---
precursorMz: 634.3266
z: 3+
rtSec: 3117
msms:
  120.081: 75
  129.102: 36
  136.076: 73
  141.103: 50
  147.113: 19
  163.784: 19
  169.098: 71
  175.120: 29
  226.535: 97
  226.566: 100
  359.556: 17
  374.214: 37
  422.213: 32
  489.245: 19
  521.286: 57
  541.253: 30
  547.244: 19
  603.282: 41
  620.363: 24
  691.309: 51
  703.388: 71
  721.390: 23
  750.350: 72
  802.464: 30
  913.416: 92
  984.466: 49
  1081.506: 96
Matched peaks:
| m/z | ion |
|---|---|
| 175.120 | y(1) +R |
| 374.214 | y(3) +AQ |
| 489.245 | y(4) +D |
| 603.282 | y(5) +N |
| 750.350 | y(6) +F |
| 913.416 | y(7) +Y |
| 984.466 | y(8) +A |
| 1081.506 | y(9) +P |
| 541.253 | y(9)^2 |
| 422.213 | b(4) |
| 521.286 | b(5) +V |
| 620.363 | b(6) +V |
| 721.390 | b(7) +T |
| 703.388 | b(7)-H2O |
| 802.464 | b(8)-H2O |
| 141.103 | internal PA-CO |
| 169.098 | internal PA |
| 120.081 | immonium F |
| 136.076 | immonium Y |
Candidate: VNHAVVTVPAYFNDAQR
Confidence: almost certain, 99%
Alternatives: none
Modifications: none; Formula: C85H129N25O25; Precursor error: -0.6 ppm; Cleavages seen: 12 of 16; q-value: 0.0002; Measured neutral mass: 1899.958 Da

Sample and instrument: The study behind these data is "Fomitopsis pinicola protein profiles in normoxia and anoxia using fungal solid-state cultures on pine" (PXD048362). The analysed material came from Fomitopsis pinicola. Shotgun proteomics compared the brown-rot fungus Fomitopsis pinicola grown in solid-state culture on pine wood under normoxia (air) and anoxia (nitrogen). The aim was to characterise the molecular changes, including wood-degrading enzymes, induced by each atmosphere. The protease used was trypsin. Spectra from Orbitrap Exploris 480.